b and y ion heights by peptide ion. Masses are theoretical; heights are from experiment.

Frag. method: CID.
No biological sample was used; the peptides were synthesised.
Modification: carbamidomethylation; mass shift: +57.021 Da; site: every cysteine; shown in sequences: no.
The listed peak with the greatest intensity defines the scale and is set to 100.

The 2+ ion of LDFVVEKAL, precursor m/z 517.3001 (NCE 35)
203.14	10	y2+
229.12	22	b2+
280.18	1	y5++
331.23	16	y3+
376.19	29	b3+
403.24	20	y7++
416.23	11	b7++
451.75	66	b8++
460.28	48	y4+
475.26	43	b4+
559.34	100	y5+
574.32	24	b5+
658.41	38	y6+
703.37	15	b6+
805.48	52	y7+
831.46	22	b7+
902.50	71	b8+
920.51	6	y8+

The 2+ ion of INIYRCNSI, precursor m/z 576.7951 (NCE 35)
219.13	8	y2+
228.13	33	b2+
325.16	1	y5++
333.18	2	y3+
341.22	15	b3+
410.71	3	b6++
463.23	16	y7++
467.73	10	b7++
493.21	10	y4+
504.28	6	b4+
511.25	100	b8++
520.25	21	y8++
649.31	19	y5+
660.38	10	b5+
812.37	50	y6+
820.41	4	b6+
925.46	43	y7+
934.46	14	b7+
1021.49	5	b8+
1039.50	6	y8+

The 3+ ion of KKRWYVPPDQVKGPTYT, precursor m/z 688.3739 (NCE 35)
207.15	1	b3++
257.20	1	b2+
283.13	3	y2+
300.19	1	b4++
381.72	2	b5++
383.21	1	y7++
384.18	2	y3+
413.30	2	b3+
431.26	26	b6++
447.24	1	y8++
479.78	34	b7++
481.23	3	y4+
528.31	9	b8++
538.25	7	y5+
553.28	5	y10++
585.82	26	b9++
599.38	3	b4+
601.81	100	y11++
651.34	4	y12++
666.35	18	y6+
699.39	14	b11++
762.44	5	b5+
763.44	12	b12++
765.41	6	y7+
791.95	3	b13++
825.91	1	y14++
840.47	3	b14++
861.51	94	b6+
891.00	13	b15++
893.47	10	y8+
903.96	4	y15++
958.56	6	b7+
968.01	27	y16++
972.53	29	b16++
1008.50	4	y9+
1055.61	1	b8+
1105.55	14	y10+
1170.64	2	b9+
1202.61	10	y11+
1298.70	1	b10+
1301.67	1	y12+
1397.77	1	b11+
1525.86	1	b12+

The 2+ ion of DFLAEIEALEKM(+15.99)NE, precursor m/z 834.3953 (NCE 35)
262.10	14	y2+
263.10	15	b2+
376.19	20	b3+
409.14	20	y3+
425.70	4	y7++
447.22	23	b4+
490.22	5	y8++
537.23	57	y4+
576.27	26	b5+
611.29	6	y10++
630.33	22	b11++
646.81	25	y11++
666.28	59	y5+
689.35	41	b6+
703.35	51	y12++
703.85	51	b12++
760.87	100	b13++
776.88	40	y13++
779.36	80	y6+
818.39	61	b7+

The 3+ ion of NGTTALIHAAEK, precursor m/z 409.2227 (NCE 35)
147.11	2	y1+
172.07	10	b2+
174.10	1	y3++
273.12	9	b3+
276.16	1	y2+
278.15	6	y5++
334.69	9	y6++
347.19	2	y3+
374.17	3	b4+
391.23	100	y7++
404.72	5	b8++
418.23	5	y4+
426.75	71	y8++
440.24	1	b9++
445.20	1	b5+
475.76	2	b10++
477.27	61	y9++
527.80	69	y10++
540.28	5	b11++
555.29	4	y5+
556.31	48	y11++
558.29	1	b6+
668.37	2	y6+
671.37	1	b7+
781.46	1	y7+
808.43	1	b8+
953.54	1	y9+

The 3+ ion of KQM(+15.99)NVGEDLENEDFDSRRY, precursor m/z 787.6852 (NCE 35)
257.16	1	b2+
259.62	2	b4++
291.16	22	y4++
309.16	2	b5++
338.18	3	y2+
348.67	2	y5++
402.19	2	b7++
404.20	1	b3+
422.21	37	y6++
459.70	5	b8++
494.28	3	y3+
516.24	2	b9++
518.24	5	b4+
544.24	3	y8++
580.77	3	b10++
581.32	9	y4+
601.27	30	y9++
617.31	12	b5+
665.79	9	y10++
674.33	19	b6+
702.31	2	b12++
722.33	66	y11++
759.82	13	b13++
803.37	4	b7+
833.36	1	b14++
843.41	3	y6+
844.36	3	y13++
872.87	100	y14++
890.87	1	b15++
918.40	22	b8+
922.41	15	y15++
934.39	1	b16++
958.44	3	y7+
979.43	40	y16++
1012.44	7	b17++
1031.48	6	b9+
1052.95	58	y17++
1087.48	2	y8+
1090.49	7	b18++
1116.98	32	y18++
1160.53	7	b10+
1201.52	1	y9+
1274.57	1	b11+
1403.61	2	b12+
1443.65	1	y11+
1518.64	6	b13+
1780.73	3	b15+

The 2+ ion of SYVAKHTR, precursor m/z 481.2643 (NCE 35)
175.12	25	y1+
251.10	41	b2+
271.16	3	y4++
275.16	5	b5++
276.17	44	y2+
306.68	7	y5++
350.17	46	b3+
356.22	53	y6++
394.21	4	b7++
413.23	79	y3+
421.21	19	b4+
437.75	32	y7++
541.32	27	y4+
549.30	42	b5+
612.36	58	y5+
686.36	100	b6+
711.43	38	y6+
787.41	16	b7+
874.49	2	y7+

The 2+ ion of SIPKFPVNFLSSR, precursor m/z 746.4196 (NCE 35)
262.15	1	y2+
298.18	1	b3+
335.70	1	b6++
349.18	1	y3+
385.23	1	b7++
411.73	1	y7++
426.27	1	b4+
442.26	1	b8++
460.25	1	y8++
462.27	1	y4+
515.79	1	b9++
533.79	2	y9++
573.34	6	b5+
597.84	2	y10++
609.34	1	y5+
646.36	100	y11++
659.36	1	b12++
670.39	1	b6+
702.90	1	y12++
723.38	2	y6+
769.46	1	b7+
822.45	1	y7+
883.50	1	b8+
919.50	32	y8+
1030.57	1	b9+
1066.57	18	y9+
1143.66	1	b10+
1194.66	1	y10+
1230.69	1	b11+
1291.72	3	y11+
1317.72	1	b12+

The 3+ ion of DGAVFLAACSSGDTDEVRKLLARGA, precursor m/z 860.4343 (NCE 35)
244.09	1	b3+
244.15	1	y5++
303.18	1	y3+
343.16	4	b4+
374.21	2	y4+
487.30	3	y5+
490.23	4	b5+
492.33	2	y9++
556.85	6	y10++
600.38	7	y6+
603.31	7	b6+
614.36	4	y11++
664.89	11	y12++
674.35	10	b7+
722.40	12	y13++
728.48	6	y7+
745.39	23	b8+
750.91	24	y14++
794.43	30	y15++
837.94	33	y16++
884.58	5	y8+
905.42	5	b9+
917.96	55	y17++
926.41	4	b18++
953.48	84	y18++
988.99	100	y19++
990.46	24	b19++
992.45	6	b10+
1045.54	61	y20++
1047.00	15	b20++
1079.48	7	b11+
1103.54	5	b21++
1112.69	3	y10+
1119.07	91	y21++
1136.50	5	b12+
1168.60	13	y22++
1227.72	2	y11+
1232.63	2	y24++
1245.62	2	b24++
1251.53	3	b13+
1328.76	2	y12+
1352.58	1	b14+
1443.79	1	y13+
1467.61	1	b15+
1500.81	1	y14+
1596.65	1	b16+

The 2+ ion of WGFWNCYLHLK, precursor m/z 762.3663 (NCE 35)
244.11	11	b2+
260.20	10	y2+
391.18	29	b3+
397.26	29	y3+
417.22	1	y6++
474.24	1	y7++
510.34	21	y4+
567.28	11	y8++
577.26	12	b4+
632.77	22	b9++
640.82	89	y9++
669.33	51	y10++
673.40	27	y5+
689.31	13	b10++
691.30	11	b5+
833.43	45	y6+
851.33	3	b6+
947.48	100	y7+
1014.39	7	b7+
1127.48	13	b8+
1133.56	85	y8+
1264.54	32	b9+
1280.62	12	y9+
1337.65	9	y10+
1377.62	21	b10+

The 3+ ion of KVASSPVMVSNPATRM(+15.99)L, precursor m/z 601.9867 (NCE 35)
228.17	2	b2+
237.14	1	b5++
279.14	13	y2+
285.67	1	b6++
299.21	1	b3+
304.17	1	y5++
335.20	1	b7++
352.69	32	y6++
386.24	8	b4+
400.72	12	b8++
409.71	13	y7++
435.24	13	y3+
450.25	24	b9++
453.23	12	y8++
473.27	7	b5+
493.77	29	b10++
536.29	49	y4+
550.79	30	b11++
568.28	7	y10++
570.32	14	b6+
607.32	5	y5+
617.82	1	y11++
634.84	5	b13++
669.39	14	b7+
685.36	8	b14++
704.38	100	y6+
709.86	1	y13++
753.38	2	y14++
763.41	45	b15++
800.43	27	b8+
818.42	22	y7+
836.93	54	b16++
838.43	17	y16++
899.50	18	b9+
905.45	17	y8+
986.53	9	b10+
1004.52	3	y9+
1100.58	13	b11+
1135.56	1	y10+

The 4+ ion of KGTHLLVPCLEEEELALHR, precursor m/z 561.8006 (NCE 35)
166.10	1	y4+++
175.12	3	y1+
186.12	1	b2+
212.62	1	b4++
213.13	1	y3++
217.47	1	b6+++
246.81	1	y6+++
269.16	2	b5++
282.84	1	b8+++
287.17	1	b3+
289.83	1	y7+++
305.20	1	y5++
312.18	3	y2+
325.70	11	b6++
336.19	1	b9+++
375.24	19	b7++
375.86	7	y9+++
416.90	2	b11+++
424.23	6	b4+
425.26	5	y3+
434.24	2	y7++
459.91	2	b12+++
496.30	9	y4+
499.25	55	y12+++
502.93	3	b13+++
503.78	3	b9++
532.27	11	y13+++
537.31	15	b5+
563.28	1	y9++
569.96	1	y14+++
583.63	3	b15+++
607.66	3	y15+++
619.82	6	y10++
624.84	6	b11++
645.01	10	b17+++
650.40	13	b6+
653.34	6	y16+++
687.03	5	y17+++
689.36	4	b12++
690.69	4	b18+++
699.84	8	y11++
706.03	11	y18+++
738.43	4	y6+
748.36	100	y12++
749.47	31	b7+
753.88	4	b13++
797.90	13	y13++
818.41	3	b14++
846.52	1	b8+
854.44	6	y14++
867.47	1	y7+
874.95	2	b15++
910.47	3	b16++
910.98	3	y15++
967.01	1	b17++
979.51	1	y16++
996.51	1	y8+
1006.55	1	b9+
1035.54	1	b18++
1119.63	1	b10+
1125.55	1	y9+
1238.64	1	y10+
1248.68	1	b11+

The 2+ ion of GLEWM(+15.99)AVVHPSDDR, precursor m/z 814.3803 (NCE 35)
290.15	27	y2+
300.16	1	b3+
405.17	2	y3+
413.20	1	y7++
462.73	1	y8++
486.23	3	b4+
492.20	3	y4+
498.25	2	y9++
589.26	100	y5+
612.30	1	b11++
633.27	6	b5+
664.81	15	y11++
704.31	7	b6+
726.32	86	y6+
727.32	22	b13++
729.33	17	y12++
785.87	13	y13++
803.38	13	b7+
825.38	34	y7+
902.44	22	b8+
924.45	17	y8+
995.49	26	y9+
1039.50	66	b9+
1136.56	2	b10+
1142.53	8	y10+
1223.59	2	b11+
1328.61	2	y11+
1338.61	26	b12+
1453.64	9	b13+
1457.65	1	y12+